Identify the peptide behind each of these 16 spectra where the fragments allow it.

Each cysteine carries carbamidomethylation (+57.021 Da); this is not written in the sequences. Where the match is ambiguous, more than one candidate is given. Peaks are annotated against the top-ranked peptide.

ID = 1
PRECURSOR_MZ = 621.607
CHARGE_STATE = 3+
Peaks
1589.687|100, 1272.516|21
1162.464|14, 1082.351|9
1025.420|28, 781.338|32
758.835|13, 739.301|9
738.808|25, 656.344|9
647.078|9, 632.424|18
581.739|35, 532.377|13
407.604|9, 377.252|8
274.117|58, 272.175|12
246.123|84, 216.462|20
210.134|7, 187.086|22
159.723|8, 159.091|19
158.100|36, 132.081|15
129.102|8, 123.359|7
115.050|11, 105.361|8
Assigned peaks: {"imm W": 159.091, "a2": 246.123, "b2": 274.117, "y8^2+": 581.739, "y10^2+": 738.808, "y5": 781.338, "y7": 1025.420, "y8": 1162.464, "y9-H2O": 1272.516, "y11": 1589.687}
Possible sequences:
1. SWLWQHDEPCYWR, 90%
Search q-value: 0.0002

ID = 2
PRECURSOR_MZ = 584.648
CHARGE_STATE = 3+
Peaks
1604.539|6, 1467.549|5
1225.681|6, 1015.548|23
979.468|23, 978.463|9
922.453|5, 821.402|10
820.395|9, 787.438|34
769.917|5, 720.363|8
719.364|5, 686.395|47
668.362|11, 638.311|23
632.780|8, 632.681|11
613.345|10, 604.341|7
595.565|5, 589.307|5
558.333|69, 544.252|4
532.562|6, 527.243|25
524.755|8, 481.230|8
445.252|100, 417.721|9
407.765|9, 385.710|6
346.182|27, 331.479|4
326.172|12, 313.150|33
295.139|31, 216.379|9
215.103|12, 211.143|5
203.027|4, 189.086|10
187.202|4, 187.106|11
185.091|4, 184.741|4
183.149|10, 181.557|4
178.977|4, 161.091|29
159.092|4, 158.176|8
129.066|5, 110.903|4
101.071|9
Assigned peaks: {"imm Q": 101.071, "internal PI-CO": 183.149, "internal PS": 185.091, "a2": 187.106, "internal PI": 211.143, "b2": 215.103, "internal PSQ-H2O": 295.139, "internal PSQ": 313.150, "internal PID": 326.172, "y3": 346.182, "y7-NH3^2+": 385.710, "y4": 445.252, "b5": 527.243, "y5": 558.333, "y11-H2O^2+": 604.341, "y11^2+": 613.345, "internal PSQPID": 638.311, "y12-H2O^2+": 668.362, "y6": 686.395, "b7-H2O": 719.364, "y7": 787.438, "y9": 1015.548, "y11": 1225.681}
Possible sequences:
1. VDPSQPIDLTQLVNGR, 99%
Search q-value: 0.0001

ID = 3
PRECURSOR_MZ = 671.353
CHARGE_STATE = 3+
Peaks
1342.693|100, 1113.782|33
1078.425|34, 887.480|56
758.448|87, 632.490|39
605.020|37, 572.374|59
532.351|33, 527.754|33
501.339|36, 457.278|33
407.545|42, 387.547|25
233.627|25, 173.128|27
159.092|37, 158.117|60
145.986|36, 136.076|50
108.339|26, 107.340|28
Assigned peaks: {"imm W": 159.092, "b4": 457.278, "y5": 501.339, "b11^2+": 527.754, "y6": 572.374, "y7": 758.448}
Possible sequences:
1. KSQLPAEGDAGAEWAAAVLK, 90%
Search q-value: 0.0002

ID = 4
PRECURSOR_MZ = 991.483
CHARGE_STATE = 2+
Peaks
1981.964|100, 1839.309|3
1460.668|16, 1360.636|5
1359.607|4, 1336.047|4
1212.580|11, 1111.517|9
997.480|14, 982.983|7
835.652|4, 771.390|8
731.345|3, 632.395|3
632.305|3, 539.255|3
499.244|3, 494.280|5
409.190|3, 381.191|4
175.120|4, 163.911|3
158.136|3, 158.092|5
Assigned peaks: {"y1-NH3": 158.092, "y1": 175.120, "a4": 381.191, "b4": 409.190, "y9^2+": 499.244, "y7": 771.390, "p-NH3^2+": 982.983, "y9": 997.480, "y10": 1111.517, "y11": 1212.580, "y13": 1460.668}
Possible sequences:
1. GFGFITFTNPEHASVAMR, 90%
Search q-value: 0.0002

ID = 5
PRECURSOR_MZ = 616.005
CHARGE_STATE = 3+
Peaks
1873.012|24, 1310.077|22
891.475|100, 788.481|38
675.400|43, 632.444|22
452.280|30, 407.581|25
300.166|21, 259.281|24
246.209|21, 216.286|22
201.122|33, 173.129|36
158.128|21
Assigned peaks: {"a2": 173.129, "b2": 201.122, "y7": 675.400, "y8": 788.481}
Possible sequences:
1. SIVCLEDLQIGTVLTGK, 60%

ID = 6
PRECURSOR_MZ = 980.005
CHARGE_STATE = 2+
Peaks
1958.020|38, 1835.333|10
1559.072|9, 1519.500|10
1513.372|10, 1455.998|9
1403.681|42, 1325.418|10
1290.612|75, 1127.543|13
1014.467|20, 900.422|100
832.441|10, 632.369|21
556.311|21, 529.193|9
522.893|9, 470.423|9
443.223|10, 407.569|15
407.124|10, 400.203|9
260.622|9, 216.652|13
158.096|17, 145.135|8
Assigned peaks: {"internal TNQV": 443.223, "b5": 556.311, "b7": 832.441, "y7": 900.422, "y8": 1014.467, "y9": 1127.543, "y10": 1290.612, "y11": 1403.681}
Possible sequences:
1. ITNQVIYLNPPIEECR, 90%
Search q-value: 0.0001

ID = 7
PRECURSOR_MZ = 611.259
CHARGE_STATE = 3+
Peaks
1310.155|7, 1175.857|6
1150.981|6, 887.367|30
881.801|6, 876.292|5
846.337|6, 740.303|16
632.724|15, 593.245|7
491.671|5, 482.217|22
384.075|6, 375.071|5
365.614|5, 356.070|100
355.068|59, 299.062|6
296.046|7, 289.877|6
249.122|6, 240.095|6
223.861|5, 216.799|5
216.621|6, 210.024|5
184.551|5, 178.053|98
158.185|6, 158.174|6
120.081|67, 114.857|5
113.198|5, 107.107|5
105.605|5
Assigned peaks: {"imm F": 120.081, "y3": 482.217, "y4-H2O": 593.245, "y5": 740.303, "b7": 846.337, "y6": 887.367}
Possible sequences:
1. MNQVEDEVFEEFCR, 90%
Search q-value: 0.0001

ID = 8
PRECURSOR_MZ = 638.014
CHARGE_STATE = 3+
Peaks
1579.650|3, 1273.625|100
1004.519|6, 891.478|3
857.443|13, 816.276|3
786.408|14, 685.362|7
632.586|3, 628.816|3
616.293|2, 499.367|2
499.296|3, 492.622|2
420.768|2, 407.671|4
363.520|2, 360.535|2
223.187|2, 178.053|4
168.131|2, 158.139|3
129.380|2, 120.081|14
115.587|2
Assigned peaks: {"imm F": 120.081, "y4": 499.296, "y6": 685.362, "y7": 786.408, "y8": 857.443, "b8-NH3": 891.478, "y9": 1004.519}
Possible sequences:
1. QAIKELPQFATGENLPR, 90%
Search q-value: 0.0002

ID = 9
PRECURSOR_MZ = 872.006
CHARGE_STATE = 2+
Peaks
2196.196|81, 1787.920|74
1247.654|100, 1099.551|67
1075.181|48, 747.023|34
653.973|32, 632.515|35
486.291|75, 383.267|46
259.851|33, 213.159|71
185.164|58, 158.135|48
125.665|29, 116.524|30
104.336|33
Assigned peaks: {"a2": 185.164, "b2": 213.159, "b4": 383.267, "y4": 486.291, "y12": 1247.654}
Possible sequences:
1. LVLGLSFSAALNAPIEK, 90%
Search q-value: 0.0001

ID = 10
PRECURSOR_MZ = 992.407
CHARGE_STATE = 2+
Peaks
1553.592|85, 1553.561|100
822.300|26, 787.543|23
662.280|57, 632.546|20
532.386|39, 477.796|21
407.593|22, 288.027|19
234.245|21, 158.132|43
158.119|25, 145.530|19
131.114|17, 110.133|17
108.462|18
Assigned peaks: {"y5": 662.280, "y6": 822.300, "y12": 1553.592}
Possible sequences:
1. LTSEPEGDWFCPECEK, 60%

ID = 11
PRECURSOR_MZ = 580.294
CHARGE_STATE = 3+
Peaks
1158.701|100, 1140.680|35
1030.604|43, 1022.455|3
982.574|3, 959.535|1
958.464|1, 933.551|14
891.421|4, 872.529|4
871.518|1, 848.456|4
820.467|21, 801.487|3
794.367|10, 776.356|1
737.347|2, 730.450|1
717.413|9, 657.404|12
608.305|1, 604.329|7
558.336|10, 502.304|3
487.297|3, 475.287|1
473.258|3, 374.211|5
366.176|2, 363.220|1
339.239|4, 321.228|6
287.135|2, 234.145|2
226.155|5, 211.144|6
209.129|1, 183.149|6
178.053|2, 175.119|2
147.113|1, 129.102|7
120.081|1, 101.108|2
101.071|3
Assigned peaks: {"imm Q": 101.071, "imm K": 101.108, "y1-H2O": 129.102, "y1": 147.113, "y2": 234.145, "b3": 366.176, "y8^2+": 473.258, "y4": 475.287, "y5": 604.329, "b5": 608.305, "y6": 717.413, "b6": 737.347, "b7-H2O": 776.356, "b7": 794.367, "y7": 848.456, "b8": 891.421, "b9": 1022.455}
Possible sequences:
1. VEHLEEGPMIEQLSK, 90%
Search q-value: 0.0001

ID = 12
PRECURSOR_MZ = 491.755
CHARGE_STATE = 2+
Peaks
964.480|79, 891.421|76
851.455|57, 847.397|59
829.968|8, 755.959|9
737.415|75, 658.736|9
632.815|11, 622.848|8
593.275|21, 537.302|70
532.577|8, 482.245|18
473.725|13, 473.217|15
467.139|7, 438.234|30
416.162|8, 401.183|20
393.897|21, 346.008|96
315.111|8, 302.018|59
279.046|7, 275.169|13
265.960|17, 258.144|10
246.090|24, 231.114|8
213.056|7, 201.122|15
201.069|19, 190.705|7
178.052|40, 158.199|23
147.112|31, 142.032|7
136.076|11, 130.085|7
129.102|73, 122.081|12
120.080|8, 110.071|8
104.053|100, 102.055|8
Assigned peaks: {"imm M": 104.053, "y1-H2O": 129.102, "y1-NH3": 130.085, "imm Y": 136.076, "y1": 147.112, "b2": 246.090, "y2-NH3": 258.144, "y2": 275.169, "b3-H2O": 315.111, "y3": 438.234, "y4": 537.302, "y6": 737.415, "y7": 851.455}
Possible sequences:
1. MNSIVYQK, 99%
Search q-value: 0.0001

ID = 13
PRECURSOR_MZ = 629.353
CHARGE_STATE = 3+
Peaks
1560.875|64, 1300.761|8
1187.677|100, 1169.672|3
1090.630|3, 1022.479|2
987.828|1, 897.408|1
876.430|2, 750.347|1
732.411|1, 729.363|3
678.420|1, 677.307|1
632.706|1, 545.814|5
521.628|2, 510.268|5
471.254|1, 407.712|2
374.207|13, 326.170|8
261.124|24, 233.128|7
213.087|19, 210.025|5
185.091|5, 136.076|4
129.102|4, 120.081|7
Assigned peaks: {"y1-H2O": 129.102, "imm Y": 136.076, "a2": 185.091, "b2": 213.087, "internal PY-CO": 233.128, "internal PY": 261.124, "b3": 326.170, "internal IPY": 374.207, "y4": 510.268, "y9^2+": 545.814, "internal PPLEKL": 678.420, "y12^2+": 732.411, "y9": 1090.630, "y10-H2O": 1169.672, "y10": 1187.677, "y11": 1300.761, "y13": 1560.875}
Possible sequences:
1. DPIPYLPPLEKLPHEK, 90%
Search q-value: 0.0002

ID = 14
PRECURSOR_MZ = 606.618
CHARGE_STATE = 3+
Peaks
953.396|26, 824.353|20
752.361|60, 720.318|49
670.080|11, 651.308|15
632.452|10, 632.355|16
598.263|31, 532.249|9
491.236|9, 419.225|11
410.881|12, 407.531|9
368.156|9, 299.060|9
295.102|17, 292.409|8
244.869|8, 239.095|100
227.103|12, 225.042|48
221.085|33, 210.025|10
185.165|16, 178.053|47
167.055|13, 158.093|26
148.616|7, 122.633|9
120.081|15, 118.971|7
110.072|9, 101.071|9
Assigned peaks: {"imm Q": 101.071, "imm H": 110.072, "y4": 419.225, "y5-H2O": 532.249, "b5": 598.263, "y6": 651.308, "y7": 752.361, "b7": 824.353, "b8": 953.396}
Possible sequences:
1. HIMSEPEEITTMSGQK, 90%
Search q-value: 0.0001

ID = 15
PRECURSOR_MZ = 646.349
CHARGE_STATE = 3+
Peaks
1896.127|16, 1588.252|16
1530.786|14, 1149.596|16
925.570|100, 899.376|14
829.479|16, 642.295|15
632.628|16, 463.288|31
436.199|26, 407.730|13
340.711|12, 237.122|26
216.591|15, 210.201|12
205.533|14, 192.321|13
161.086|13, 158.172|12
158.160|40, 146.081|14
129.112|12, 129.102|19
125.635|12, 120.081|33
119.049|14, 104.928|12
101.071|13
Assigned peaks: {"y1-H2O": 129.102, "imm R": 129.112, "y9^2+": 463.288, "b5": 642.295, "b7": 899.376, "y9": 925.570}
Possible sequences:
1. DRCPLPCIPTLIGTPVK, 60%

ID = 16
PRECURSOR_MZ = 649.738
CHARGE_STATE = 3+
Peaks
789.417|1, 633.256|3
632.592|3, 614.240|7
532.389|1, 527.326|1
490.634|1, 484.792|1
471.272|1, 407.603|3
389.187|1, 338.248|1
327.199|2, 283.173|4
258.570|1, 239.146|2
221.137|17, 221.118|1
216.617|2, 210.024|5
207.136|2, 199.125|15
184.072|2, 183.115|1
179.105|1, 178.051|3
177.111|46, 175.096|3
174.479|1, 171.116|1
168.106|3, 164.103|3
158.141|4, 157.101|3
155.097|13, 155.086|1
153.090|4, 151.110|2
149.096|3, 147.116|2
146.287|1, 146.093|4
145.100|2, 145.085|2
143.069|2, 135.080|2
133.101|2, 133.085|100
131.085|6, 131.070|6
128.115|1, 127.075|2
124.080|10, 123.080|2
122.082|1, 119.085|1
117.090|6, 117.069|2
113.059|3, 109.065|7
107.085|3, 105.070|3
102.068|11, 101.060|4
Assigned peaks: {"y8^2+": 471.272}
Possible sequences:
1. VLKLALLPSAPLSQDLIR, 60%

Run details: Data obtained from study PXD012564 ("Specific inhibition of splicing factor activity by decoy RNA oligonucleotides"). The sample analysed here came from Homo sapiens. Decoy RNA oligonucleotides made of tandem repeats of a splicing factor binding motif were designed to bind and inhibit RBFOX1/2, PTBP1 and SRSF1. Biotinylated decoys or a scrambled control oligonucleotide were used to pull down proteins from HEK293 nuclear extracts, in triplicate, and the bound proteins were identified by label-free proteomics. Proteins were digested with trypsin. Measurements were performed with Q Exactive as the instrument. Charge deconvolution was applied to those fragments whose charge was readable.